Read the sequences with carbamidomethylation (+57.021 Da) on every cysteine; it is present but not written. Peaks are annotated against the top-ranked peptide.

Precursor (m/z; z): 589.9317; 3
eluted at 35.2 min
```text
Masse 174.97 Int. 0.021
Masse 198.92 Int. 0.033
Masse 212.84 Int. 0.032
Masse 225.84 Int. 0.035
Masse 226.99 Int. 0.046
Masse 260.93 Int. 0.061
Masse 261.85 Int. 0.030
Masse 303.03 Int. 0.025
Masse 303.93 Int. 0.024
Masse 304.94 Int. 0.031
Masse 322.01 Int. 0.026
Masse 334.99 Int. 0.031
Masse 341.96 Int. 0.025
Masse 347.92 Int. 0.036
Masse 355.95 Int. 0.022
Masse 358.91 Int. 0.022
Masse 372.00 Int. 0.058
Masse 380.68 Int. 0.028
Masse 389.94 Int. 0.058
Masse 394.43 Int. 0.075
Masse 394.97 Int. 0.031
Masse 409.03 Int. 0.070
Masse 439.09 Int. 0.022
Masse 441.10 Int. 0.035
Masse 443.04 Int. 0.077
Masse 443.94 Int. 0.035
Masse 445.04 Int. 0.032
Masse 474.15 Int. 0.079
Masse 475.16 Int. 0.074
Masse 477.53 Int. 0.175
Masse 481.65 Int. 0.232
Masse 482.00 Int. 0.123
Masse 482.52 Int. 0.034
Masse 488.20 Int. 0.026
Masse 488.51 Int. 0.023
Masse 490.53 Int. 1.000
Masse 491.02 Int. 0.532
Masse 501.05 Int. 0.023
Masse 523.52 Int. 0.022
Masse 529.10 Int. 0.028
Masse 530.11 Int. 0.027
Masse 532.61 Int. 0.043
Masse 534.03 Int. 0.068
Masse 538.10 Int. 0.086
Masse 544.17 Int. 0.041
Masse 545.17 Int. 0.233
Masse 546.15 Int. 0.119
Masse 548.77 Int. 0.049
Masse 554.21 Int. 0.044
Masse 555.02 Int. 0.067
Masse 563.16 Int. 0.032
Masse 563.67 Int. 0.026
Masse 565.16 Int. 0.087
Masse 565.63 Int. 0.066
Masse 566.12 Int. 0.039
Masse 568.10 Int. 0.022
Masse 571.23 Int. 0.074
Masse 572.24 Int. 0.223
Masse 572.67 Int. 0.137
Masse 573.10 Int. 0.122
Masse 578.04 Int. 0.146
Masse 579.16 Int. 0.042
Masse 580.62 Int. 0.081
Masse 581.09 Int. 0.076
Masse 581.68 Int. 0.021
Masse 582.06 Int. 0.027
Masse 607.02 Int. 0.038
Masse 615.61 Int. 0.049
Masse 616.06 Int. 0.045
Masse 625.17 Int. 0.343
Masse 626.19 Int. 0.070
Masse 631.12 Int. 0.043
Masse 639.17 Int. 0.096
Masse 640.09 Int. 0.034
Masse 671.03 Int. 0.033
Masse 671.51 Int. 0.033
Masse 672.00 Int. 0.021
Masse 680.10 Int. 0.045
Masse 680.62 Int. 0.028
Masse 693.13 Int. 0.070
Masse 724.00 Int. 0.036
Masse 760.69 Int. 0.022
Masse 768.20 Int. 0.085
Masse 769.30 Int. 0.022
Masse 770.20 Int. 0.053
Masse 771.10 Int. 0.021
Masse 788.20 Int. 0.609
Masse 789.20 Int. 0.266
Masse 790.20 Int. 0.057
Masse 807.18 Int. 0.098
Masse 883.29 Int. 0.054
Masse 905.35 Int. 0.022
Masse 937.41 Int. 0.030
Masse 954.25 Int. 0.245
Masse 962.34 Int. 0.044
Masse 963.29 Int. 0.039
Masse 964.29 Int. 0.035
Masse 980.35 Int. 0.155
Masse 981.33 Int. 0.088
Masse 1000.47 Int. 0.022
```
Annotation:
y1 +R 174.97
y2 +F 322.01
y3 +S 409.03
y4 +E 538.10
y5 +T 639.17
y6 +E 768.20
y7 +D 883.29
y8 +P 980.35
y8++ 490.53
y9++ +Y 572.24
b4 439.09
b6 +GE 625.17
b7 +Y 788.20
b10++ +PDE 565.16
y8-H2O++ 481.65
b6 isotope 626.19
y5 isotope 640.09
y6 isotope 769.30
b7 isotope 789.20
y8 isotope 981.33
Match: HTISGEYPDETESFR
Est. probability: 99%
Theoretical neutral mass: 1766.7748 Da
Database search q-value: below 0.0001
Precursor neutral mass: 1766.773 Da
Residues whose order the peaks leave open: H1-S4, G5-E6

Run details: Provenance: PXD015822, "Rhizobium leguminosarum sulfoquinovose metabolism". Species: Rhizobium cf. leguminosarum. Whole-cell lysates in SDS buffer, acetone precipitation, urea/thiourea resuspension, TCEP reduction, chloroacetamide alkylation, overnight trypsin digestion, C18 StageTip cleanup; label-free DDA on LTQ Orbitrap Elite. Experimental condition: material: whole cell lysate; treatment: sulfoquinovose. Digestion was done with trypsin. Instrument used: LTQ Orbitrap Elite. Fragmentation used: CID. The fragment scans are low resolution (about ±0.5 m/z).